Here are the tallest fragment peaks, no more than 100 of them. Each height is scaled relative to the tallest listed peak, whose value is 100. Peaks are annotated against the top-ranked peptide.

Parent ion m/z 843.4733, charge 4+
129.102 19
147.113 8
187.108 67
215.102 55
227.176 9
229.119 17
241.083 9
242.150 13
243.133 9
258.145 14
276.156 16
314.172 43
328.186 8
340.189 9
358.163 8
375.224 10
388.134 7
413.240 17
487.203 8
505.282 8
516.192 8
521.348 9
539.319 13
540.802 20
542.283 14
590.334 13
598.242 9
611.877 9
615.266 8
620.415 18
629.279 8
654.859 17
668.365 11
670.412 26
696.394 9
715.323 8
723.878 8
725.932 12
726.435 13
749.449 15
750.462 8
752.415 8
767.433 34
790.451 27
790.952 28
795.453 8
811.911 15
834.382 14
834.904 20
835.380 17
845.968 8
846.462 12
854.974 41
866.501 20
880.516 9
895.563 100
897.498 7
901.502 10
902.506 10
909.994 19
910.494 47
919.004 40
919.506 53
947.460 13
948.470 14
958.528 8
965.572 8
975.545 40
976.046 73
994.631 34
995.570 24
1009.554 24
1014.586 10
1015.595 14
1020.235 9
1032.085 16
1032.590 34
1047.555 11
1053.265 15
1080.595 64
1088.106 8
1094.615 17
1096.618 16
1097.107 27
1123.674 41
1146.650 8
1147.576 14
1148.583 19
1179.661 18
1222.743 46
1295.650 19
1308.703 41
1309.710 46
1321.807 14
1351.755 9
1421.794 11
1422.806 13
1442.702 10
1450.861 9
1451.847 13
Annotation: 147.113: y1 +K; 276.156: y2 +E; 375.224: y3 +V; 670.412: y6 +PVV; 895.563: y8 +PK; 994.631: y9 +V; 1123.674: y10 +E; 1222.743: y11 +V; 611.877: y11^2+; 1321.807: y12 +V; 1450.861: y13 +E; 725.932: y13^2+; 790.451: y14^2+ +E; 854.974: y15^2+ +E; 919.004: y16^2+ +Q; 975.545: y17^2+ +L; 1032.085: y18^2+ +I; 1096.618: y19^2+ +E; 215.102: b2 +DV; 314.172: b3 +V; 413.240: b4 +V; 542.283: b5 +E; 767.433: b7 +KP; 880.516: b8 +L; 1009.554: b9 +E; 505.282: b9^2+; 1080.595: b10 +A; 540.802: b10^2+; 1179.661: b11 +V; 590.334: b11^2+; 1308.703: b12 +E; 654.859: b12^2+; 1421.794: b13 +I; 129.102: y1-18; 258.145: y2-18; 845.968: y15-18^2+; 846.462: y15-17^2+; 909.994: y16-18^2+; 910.494: y16-17^2+; 1088.106: y19-17^2+; 187.108: a2; 227.176: internal-IL; 229.119: internal-VE; 242.150: internal-LQ; 243.133: internal-LE; 328.186: internal-VVE; 340.189: internal-PLE; 358.163: internal-EEV; 388.134: internal-EEE; 487.203: internal-EEEV; 516.192: internal-QEEE; 521.348: internal-PKPVV; 620.415: internal-PKPVVV; 726.435: y13^2+ isotope; 790.952: y14^2+ isotope; 919.506: y16^2+ isotope; 976.046: y17^2+ isotope; 1032.590: y18^2+ isotope; 1309.710: b12 isotope; 1422.806: b13 isotope
Best candidate: DVVVEKPLEAVEILQEEEVVEVPKPVVVEK
Est. probability: 99%
Elemental formula: C153H256N34O50 | Precursor mass error: +3.2 ppm | Explained intensity: 75% | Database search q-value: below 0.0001 | Protein match: Alveolin domain containing intermediate filament IMC4 (ALV4, A0A125YPZ0) | Order not shown by the fragments: D1-V2, K6-P7, P23-K24, P25-V27

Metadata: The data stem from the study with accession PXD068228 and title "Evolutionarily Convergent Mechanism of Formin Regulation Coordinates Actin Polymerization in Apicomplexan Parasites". Biological source: Toxoplasma gondii ME49. Recorded for this sample: strain: ME49; extract: in-gel tryptic digest. Proteolysis: trypsin. Instrument for these spectra: Orbitrap Eclipse.